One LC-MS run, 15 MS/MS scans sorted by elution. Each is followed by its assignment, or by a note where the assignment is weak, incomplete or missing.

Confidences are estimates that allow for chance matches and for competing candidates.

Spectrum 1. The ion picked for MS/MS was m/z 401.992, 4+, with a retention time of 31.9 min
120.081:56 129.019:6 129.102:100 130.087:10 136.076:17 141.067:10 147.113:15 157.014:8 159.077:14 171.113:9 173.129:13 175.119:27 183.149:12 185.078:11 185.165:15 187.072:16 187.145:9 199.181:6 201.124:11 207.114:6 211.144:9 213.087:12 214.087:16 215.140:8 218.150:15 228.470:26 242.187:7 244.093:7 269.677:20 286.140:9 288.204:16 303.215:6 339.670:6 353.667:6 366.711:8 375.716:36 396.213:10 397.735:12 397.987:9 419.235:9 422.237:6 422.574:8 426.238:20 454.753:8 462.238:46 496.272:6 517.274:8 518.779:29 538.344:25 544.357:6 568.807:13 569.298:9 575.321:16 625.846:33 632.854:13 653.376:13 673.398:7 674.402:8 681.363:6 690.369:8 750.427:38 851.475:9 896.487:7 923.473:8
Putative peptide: KVLKGEVTPDHLIR (99%)
Share of listed intensity explained: 30%
Source protein: PHD finger protein 3 (PHF3, Q92576)
Residues whose order the peaks leave open: K1-L3, G5-V7, H11-L12
Fragment assignments: 750.427: y6 | 375.716: y6++ | 175.119: y1 | 538.344: y4 | 426.238: y7++ | 269.677: y4++ | 288.204: y2 | 568.807: y10++ | 653.376: y5 | 632.854: y11++ | 397.735: prec-NH3++++ | 851.475: y7 | 397.987: prec-NH3++++ M+1 | 211.144: b2-NH3 | 286.140: internal GEV | 422.574: y11+++ M+1 | 366.711: y6-H2O++ | 422.237: y11+++

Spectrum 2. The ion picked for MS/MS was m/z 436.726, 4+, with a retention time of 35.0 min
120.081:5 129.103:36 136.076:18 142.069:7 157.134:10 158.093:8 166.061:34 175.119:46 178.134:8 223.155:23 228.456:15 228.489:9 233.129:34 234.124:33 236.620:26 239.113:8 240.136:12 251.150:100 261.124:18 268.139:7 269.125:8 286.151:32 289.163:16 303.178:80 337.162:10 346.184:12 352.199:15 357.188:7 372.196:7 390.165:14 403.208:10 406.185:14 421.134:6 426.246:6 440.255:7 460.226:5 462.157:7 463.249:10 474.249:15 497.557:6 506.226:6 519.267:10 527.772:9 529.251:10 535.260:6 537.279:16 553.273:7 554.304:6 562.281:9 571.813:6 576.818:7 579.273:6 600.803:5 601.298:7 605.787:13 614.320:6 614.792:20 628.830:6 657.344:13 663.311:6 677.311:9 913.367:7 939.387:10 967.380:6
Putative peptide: WRFPARPGTTGGGGGGGR (90%)
Share of listed intensity explained: 13%
Source protein: Histone-lysine N-methyltransferase 2A (KMT2A, Q03164)
Residues whose order the peaks leave open: W1-T9, T10-G11
Fragment assignments: 175.119: y1 | 289.163: y3 | 346.184: y4 | 403.208: y5 | 158.093: y1-NH3 | 576.818: b10-H2O++ | 357.188: b9+++ | 535.260: y13-NH3++ | 614.320: b11++ | 460.226: y6 | 120.081: immonium F

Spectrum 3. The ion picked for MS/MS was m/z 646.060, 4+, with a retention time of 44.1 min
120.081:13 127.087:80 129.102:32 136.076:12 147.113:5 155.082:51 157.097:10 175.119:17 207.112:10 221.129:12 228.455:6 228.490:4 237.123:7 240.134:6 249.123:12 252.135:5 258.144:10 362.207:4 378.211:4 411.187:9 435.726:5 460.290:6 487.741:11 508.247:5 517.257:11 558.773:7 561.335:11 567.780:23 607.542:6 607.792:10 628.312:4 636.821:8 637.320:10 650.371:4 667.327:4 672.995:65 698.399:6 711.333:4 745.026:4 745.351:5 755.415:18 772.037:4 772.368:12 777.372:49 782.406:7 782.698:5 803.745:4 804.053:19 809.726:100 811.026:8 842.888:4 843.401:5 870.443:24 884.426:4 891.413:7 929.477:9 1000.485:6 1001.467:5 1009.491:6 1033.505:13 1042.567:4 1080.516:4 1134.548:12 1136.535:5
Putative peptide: GPPPTDPYGRPPPYDRGDYGPPGR (90%)
Share of listed intensity explained: 51%
Source protein: Cleavage and polyadenylation specificity factor subunit 6 (CPSF6, Q16630)
Residues whose order the peaks leave open: G1-P2, P7-R10, P11-D15, R16-G23
Fragment assignments: 809.726: y22+++ | 127.087: a2 | 672.995: y18+++ | 155.082: b2 | 777.372: y21+++ | 175.119: y1 | 136.076: immonium Y | 772.368: y14++ | 487.741: y9++ | 607.792: y22++++ M+1 | 411.187: internal PPTD | 607.542: y22++++ | 252.135: b3 | 711.333: y19+++ | 745.026: y20+++

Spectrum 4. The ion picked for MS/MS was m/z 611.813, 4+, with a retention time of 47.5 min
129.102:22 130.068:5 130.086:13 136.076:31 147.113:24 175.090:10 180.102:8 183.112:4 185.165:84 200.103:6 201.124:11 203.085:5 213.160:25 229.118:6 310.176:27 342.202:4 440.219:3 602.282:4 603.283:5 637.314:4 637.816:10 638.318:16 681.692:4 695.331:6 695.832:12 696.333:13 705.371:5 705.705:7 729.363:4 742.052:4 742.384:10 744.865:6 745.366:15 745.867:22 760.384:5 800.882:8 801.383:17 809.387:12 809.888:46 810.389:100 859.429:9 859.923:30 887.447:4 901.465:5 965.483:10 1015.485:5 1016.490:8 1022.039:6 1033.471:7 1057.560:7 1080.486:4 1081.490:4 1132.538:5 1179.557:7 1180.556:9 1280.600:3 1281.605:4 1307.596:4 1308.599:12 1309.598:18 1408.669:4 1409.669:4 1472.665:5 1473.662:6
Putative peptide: MAQALEELRSQHDEQVRLYK (90%)
Share of listed intensity explained: 20%
Source protein: Lamin-B2 (LMNB2, Q03252)
Residues whose order the peaks leave open: M1-A2, L5-L18
Fragment assignments: 136.076: immonium Y | 310.176: y2 | 147.113: y1 | 129.102: y1-H2O | 130.086: y1-NH3 | 175.090: a2 | 705.705: y17+++ M+1 | 1057.560: y17++ | 1022.039: y16++ | 705.371: y17+++ | 203.085: b2 | 681.692: y16+++

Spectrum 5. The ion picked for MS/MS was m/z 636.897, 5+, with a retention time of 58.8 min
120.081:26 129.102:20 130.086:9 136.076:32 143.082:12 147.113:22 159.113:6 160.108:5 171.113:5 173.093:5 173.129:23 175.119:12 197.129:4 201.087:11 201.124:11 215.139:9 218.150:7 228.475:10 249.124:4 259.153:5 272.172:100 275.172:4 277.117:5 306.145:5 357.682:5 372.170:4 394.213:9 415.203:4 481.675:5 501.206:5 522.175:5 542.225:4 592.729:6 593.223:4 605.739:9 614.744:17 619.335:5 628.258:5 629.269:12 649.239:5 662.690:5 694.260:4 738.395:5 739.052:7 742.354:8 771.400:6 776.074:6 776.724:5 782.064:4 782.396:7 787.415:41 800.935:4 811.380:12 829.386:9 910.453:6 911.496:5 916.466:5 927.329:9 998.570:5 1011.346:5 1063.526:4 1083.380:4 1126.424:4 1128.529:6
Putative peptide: AYHEQLSVAEITNACFEPANQM(+15.99)VKCDPR (90%)
Share of listed intensity explained: 36%
Residues whose order the peaks leave open: A1-H3, V8-E10, I11-D26
Fragment assignments: 272.172: y2 | 136.076: immonium Y | 120.081: immonium F | 175.119: y1 | 629.269: b5 | 811.380: b7-H2O | 829.386: b7 | 742.354: b6 | 1128.529: b10 | 501.206: b4 | 372.170: b3

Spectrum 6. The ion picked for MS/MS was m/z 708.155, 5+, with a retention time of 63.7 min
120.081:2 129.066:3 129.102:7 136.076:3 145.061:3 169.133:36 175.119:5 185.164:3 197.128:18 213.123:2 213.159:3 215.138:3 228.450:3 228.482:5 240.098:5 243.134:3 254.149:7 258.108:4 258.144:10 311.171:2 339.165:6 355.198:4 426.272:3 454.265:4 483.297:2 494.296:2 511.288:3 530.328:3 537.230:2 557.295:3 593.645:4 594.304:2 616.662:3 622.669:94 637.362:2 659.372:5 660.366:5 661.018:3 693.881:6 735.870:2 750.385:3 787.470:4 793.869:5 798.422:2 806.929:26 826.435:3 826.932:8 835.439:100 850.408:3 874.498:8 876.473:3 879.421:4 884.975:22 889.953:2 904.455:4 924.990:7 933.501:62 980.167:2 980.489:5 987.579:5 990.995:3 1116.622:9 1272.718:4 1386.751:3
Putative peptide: EQVLEPMLNGTDKTPALISDYKEYHTDTTVK (60%); else something else (40%)
Fragment assignments: 129.102: y1-H2O | 339.165: b3-H2O | 240.098: b2-H2O | 793.869: y13++ | 258.108: b2 | 990.995: y17++ | 850.408: y14++ | 136.076: immonium Y | 980.167: y26+++
Likely interfering peptide: SGLPVGPENGVELSKEELIR, 3+, precursor 708.38. Ions: 145.061: b2 | 175.119: y1 | 258.144: b3 | 355.198: b4 | 454.265: b5 | 511.288: b6 | 530.328: y4 | 659.372: y5 | 787.470: y6 | 874.498: y7 | 987.579: y8 | 1116.622: y9 | 1272.718: y11 | 1386.751: y12

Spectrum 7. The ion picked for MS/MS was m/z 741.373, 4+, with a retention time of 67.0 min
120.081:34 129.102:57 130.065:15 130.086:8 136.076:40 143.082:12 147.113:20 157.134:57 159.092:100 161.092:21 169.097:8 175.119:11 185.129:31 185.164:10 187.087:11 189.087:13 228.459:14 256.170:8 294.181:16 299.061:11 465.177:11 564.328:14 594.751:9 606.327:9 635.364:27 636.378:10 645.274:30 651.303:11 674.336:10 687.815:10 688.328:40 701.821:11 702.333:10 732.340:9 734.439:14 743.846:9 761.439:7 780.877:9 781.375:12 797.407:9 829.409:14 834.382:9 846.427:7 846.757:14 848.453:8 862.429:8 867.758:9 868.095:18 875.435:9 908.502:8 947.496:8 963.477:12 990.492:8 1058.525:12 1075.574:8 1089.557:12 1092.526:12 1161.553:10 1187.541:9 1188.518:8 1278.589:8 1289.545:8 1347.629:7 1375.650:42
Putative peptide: ALAAADPHKADLVWQPWEDLESSREK (90%)
Share of listed intensity explained: 42%
Source protein: Mitotic deacetylase-associated SANT domain protein (MIDEAS, Q6PJG2)
Residues whose order the peaks leave open: A1-L2, A4-Q15, L20-E21, S22-E25
Fragment assignments: 159.092: immonium W | 157.134: a2 | 129.102: y1-H2O | 1375.650: y11 | 688.328: y11++ | 185.129: b2 | 147.113: y1 | 130.065: y2-NH3++ | 963.477: y8 | 1092.526: y9 | 606.327: y5 | 743.846: y12-NH3++ | 130.086: y1-NH3 | 256.170: b3 | 848.453: y7 | 1278.589: y10

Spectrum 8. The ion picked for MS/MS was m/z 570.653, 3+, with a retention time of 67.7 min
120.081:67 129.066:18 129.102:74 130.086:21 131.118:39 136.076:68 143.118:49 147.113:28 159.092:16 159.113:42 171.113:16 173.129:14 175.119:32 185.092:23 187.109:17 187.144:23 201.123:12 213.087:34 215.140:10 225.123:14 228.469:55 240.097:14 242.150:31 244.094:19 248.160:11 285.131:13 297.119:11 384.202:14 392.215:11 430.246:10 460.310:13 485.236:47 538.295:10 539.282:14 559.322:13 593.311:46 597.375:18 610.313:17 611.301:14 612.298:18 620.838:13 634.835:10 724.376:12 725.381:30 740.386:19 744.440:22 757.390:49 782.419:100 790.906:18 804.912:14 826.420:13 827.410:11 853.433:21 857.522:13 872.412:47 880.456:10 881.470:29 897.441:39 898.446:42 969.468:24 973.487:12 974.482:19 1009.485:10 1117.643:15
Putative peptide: KGLMYPYIFHVLTK (99%)
Share of listed intensity explained: 34%
Source protein: Constitutive coactivator of PPAR-gamma-like protein 1 (FAM120A, Q9NZB2)
Residues whose order the peaks leave open: K1-M4, P6-Y7, V11-L12
Fragment assignments: 782.419: b13++ | 129.102: y1-H2O | 136.076: immonium Y | 120.081: immonium F | 593.311: b5 | 147.113: y1 | 744.440: y6 | 853.433: b7 | 130.086: y1-NH3 | 597.375: y5 | 1117.643: y9 | 384.202: internal FHV | 559.322: y9++ | 857.522: y7 | 460.310: y4 | 248.160: y2 | 430.246: b4

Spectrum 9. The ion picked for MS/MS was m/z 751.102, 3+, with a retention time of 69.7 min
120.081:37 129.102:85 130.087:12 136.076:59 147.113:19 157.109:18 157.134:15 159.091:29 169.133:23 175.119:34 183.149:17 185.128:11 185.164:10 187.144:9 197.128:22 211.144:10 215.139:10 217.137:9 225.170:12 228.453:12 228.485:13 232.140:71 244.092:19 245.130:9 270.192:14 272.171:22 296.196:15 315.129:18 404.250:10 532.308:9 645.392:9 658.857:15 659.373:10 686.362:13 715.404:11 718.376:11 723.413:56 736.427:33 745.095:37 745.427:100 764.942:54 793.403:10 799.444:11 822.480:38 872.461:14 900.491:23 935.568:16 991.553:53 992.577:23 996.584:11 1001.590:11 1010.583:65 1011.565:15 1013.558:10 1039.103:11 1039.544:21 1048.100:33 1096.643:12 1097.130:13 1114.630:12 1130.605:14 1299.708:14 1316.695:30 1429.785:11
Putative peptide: RLPGAIDVIGQTITISRVEGR (90%)
Share of listed intensity explained: 58%
Source protein: Pre-mRNA 3'-end-processing factor FIP1 (FIP1L1, Q6UN15)
Residues whose order the peaks leave open: P3-D7, Q11-E19
Fragment assignments: 745.427: prec-NH3+++ | 232.140: y2 | 1010.583: b19++ | 723.413: b7 | 764.942: y14++ | 991.553: y19++ | 822.480: b8 | 745.095: prec-H2O+++ | 175.119: y1 | 1048.100: y20++ | 992.577: b10 | 900.491: y8-NH3 | 197.128: internal TI-H2O | 157.109: y1-H2O | 183.149: internal LP-CO | 935.568: b9 | 157.134: internal AI-CO | 658.857: y12++ | 270.192: b2 | 1299.708: y12-NH3 | 686.362: y6-NH3 | 1114.630: y10-NH3 | 799.444: y7-NH3 | 185.128: internal AI | 1039.103: b20++ | 715.404: y13++ | 1001.590: b19-H2O++ | 659.373: b13-NH3++ | 215.139: internal TI | 211.144: internal LP | 1013.558: y9-NH3 | 187.144: internal TI-CO
Likely interfering peptide: YKPVVLTDDQVDQALWEEQVLQKEK, 4+, precursor 751.14. Ions: 147.113: y1 | 404.250: y3 | 532.308: y4 | 645.392: y5 | 1130.605: y9

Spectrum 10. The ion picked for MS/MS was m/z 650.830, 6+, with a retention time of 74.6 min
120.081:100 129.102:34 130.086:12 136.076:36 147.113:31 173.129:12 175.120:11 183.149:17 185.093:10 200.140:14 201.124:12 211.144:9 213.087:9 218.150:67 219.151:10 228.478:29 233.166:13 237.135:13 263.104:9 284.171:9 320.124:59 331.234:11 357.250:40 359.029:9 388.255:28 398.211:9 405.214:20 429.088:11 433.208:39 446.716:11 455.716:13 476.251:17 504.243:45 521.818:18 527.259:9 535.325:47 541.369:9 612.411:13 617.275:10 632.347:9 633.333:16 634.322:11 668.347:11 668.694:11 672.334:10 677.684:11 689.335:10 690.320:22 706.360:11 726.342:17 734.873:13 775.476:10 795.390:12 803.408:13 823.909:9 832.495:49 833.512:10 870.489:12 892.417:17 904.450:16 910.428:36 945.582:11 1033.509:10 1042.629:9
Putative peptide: FLHENQLTHTDLKPENILFVNSEFETLYNEHK (90%)
Share of listed intensity explained: 29%
Source protein: Dual specificity protein kinase CLK3 (CLK3, P49761)
Residues whose order the peaks leave open: F1-H3, N5-I17, L18-F24, Y28-E30
Fragment assignments: 120.081: immonium F | 433.208: b7-NH3++ | 136.076: immonium Y | 129.102: y1-H2O | 147.113: y1 | 690.320: y5 | 904.450: y7 | 233.166: a2 | 803.408: y6 | 130.086: y1-NH3 | 677.684: b17+++ | 1033.509: y8 | 527.259: b4 | 284.171: y2 | 398.211: b3
Likely interfering peptide: DPEDRIPSPLGYAAIPIK, 3+, precursor 651.36. Ions: 213.087: b2 | 357.250: y3 | 541.369: y5 | 612.411: y6 | 726.342: b6 | 832.495: y8 | 910.428: b8 | 945.582: y9 | 1042.629: y10

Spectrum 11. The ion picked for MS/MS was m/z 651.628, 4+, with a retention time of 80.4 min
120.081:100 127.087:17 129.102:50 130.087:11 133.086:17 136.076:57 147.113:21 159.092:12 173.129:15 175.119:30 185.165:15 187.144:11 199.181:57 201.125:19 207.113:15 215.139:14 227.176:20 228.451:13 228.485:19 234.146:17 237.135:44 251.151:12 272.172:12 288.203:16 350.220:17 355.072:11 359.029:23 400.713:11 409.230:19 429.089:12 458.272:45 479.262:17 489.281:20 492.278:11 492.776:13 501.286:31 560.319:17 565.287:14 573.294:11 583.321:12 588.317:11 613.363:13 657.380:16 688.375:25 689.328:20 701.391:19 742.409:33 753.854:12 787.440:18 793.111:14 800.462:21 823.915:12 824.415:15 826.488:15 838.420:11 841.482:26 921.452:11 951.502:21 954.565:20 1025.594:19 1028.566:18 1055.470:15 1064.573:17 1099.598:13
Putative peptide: ILENLRGGPNIITLADIVKDPVSR (90%)
Share of listed intensity explained: 21%
Residues whose order the peaks leave open: E3-N10, T13-L14, D16-I17, P21-S23
Fragment assignments: 199.181: a2 | 458.272: y4 | 175.119: y1 | 800.462: y7 | 227.176: b2 | 701.391: y6 | 1028.566: y9 | 1064.573: b10 | 657.380: y12++ | 793.111: y22+++ | 1099.598: y10 | 573.294: y5
Likely interfering peptide: QHRGPQLLALVEEVLPR, 3+, precursor 652.38. Ions: 272.172: y2 | 613.363: y5 | 742.409: y6 | 841.482: y7 | 954.565: y8 | 1025.594: y9

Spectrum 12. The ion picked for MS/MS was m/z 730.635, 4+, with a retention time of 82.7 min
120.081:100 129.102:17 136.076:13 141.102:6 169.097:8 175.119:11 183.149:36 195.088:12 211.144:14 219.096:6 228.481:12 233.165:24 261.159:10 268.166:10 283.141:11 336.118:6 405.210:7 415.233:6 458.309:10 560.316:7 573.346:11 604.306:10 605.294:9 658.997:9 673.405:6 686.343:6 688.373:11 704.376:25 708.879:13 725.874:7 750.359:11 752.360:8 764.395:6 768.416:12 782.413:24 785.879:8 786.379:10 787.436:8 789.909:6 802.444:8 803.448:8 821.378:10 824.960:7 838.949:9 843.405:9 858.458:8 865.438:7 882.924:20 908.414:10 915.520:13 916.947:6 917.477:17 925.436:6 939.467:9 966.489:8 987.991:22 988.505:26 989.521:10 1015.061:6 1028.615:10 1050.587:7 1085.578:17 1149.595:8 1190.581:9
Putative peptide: LFSSEQQASILHVLNTASTKELEAFR (60%); else something else (40%)
Fragment assignments: 120.081: immonium F | 233.165: a2 | 768.416: b14-H2O++ | 175.119: y1 | 261.159: b2 | 858.458: y15++ | 1050.587: y19++ | 1015.061: y18++ | 764.395: y6
Likely interfering peptide: RTDEATFSKIPIGFIPLGETSSLSHTLFAESGNK, 5+, precursor 730.98. Ions: 405.210: y4 | 605.294: y6 | 752.360: y7 | 821.378: b7 | 865.438: y8 | 908.414: b8 | 966.489: y9 | 1149.595: b10 | 1190.581: y11

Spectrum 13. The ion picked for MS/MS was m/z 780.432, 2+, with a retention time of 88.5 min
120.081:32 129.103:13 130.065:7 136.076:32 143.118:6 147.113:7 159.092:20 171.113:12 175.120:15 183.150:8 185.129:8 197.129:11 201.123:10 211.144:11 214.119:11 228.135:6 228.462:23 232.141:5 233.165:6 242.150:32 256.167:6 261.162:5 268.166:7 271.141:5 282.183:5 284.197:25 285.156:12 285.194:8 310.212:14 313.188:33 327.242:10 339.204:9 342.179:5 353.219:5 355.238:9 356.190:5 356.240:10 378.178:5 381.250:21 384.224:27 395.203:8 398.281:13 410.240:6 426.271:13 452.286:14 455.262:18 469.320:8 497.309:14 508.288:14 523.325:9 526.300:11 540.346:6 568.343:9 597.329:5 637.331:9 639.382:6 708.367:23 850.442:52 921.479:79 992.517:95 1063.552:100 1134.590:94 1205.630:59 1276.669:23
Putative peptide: LGLAAAAAAAAAELYGR (99%)
Share of listed intensity explained: 68%
Source protein: Zinc finger protein ZIC 5 (ZIC5, Q96T25)
Residues whose order the peaks leave open: L1-G2
Fragment assignments: 1063.552: y11 | 992.517: y10 | 1134.590: y12 | 921.479: y9 | 1205.630: y13 | 850.442: y8 | 313.188: internal GLAA | 242.150: internal GLA | 136.076: immonium Y | 284.197: b3 | 1276.669: y14 | 708.367: y6 | 175.120: y1 | 508.288: y4 | 497.309: b6 | 426.271: b5 | 171.113: b2 | 285.156: internal AAAA | 214.119: internal AAA | 355.238: b4 | 637.331: y5 | 568.343: b7 | 185.129: internal LA | 395.203: y3 | 256.167: internal LAA | 639.382: b8 | 143.118: a2 | 232.141: y2 | 378.178: y3-NH3

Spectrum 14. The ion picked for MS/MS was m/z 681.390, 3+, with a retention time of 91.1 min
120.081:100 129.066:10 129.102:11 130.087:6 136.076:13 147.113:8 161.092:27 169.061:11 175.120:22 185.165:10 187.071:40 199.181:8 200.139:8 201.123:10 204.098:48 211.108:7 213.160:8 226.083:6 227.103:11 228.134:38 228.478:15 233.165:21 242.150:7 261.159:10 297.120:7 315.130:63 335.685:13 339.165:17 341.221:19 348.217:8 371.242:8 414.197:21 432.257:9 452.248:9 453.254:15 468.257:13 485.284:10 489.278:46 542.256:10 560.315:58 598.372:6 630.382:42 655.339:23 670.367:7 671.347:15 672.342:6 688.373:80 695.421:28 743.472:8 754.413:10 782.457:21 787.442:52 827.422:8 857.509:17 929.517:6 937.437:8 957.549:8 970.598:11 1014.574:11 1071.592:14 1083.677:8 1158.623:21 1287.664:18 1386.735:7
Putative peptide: FLSLASNPELLNLPSSVIK (90%)
Share of listed intensity explained: 20%
Source protein: Serine/threonine-protein kinase Nek2 (NEK2, P51955)
Residues whose order the peaks leave open: F1-L2, S3-E9, P14-I18
Fragment assignments: 120.081: immonium F | 630.382: y6 | 233.165: a2 | 857.509: y8 | 129.102: y1-H2O | 970.598: y9 | 261.159: b2 | 147.113: y1 | 1083.677: y10 | 743.472: y7 | 130.087: y1-NH3

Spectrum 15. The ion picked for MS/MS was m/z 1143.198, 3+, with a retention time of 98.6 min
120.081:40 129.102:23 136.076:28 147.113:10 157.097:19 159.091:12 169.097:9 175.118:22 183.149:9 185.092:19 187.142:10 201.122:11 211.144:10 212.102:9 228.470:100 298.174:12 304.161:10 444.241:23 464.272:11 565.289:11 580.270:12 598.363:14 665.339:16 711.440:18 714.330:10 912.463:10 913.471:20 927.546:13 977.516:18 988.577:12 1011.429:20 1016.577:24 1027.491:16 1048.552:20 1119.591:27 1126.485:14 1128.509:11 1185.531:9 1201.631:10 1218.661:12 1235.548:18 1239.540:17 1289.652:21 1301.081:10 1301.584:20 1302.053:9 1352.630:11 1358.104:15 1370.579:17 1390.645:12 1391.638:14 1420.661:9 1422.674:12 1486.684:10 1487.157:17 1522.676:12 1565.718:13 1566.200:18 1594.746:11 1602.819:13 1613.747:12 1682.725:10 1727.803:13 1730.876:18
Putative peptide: SPLSAEELMTIEDEGVLDKMLDQSTDFEER (90%)
Share of listed intensity explained: 28%
Source protein: Smoothelin (SMTN, P53814)
Residues whose order the peaks leave open: S1-P2, S4-A5, T10-I11, E12-K19, L21-D22, Q23-D26, F27-E28
Fragment assignments: 120.081: immonium F | 175.118: y1 | 1301.584: y22++ M+1 | 1011.429: y8 | 157.097: a2 | 185.092: b2 | 1235.548: y21++ | 1239.540: y10 | 1370.579: y11 | 1565.718: y27++ | 1613.747: y28-NH3++ | 580.270: y4 | 298.174: b3 | 1128.509: y19++ | 714.330: b7 | 1486.684: y25++ | 1301.081: y22++ | 304.161: y2

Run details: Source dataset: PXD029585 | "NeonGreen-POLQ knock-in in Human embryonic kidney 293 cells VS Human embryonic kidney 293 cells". Sample: Homo sapiens. Nuclear extracts (5 mg) immunoprecipitated with mNeonGreen-Trap magnetic agarose beads, on-bead trypsin/LysC digestion, C18 StageTip desalting; label-free nanoLC-MS/MS on Orbitrap Exploris 480. The protease used was trypsin. Fragmentation was carried out by HCD, with Orbitrap Exploris 480 as the instrument.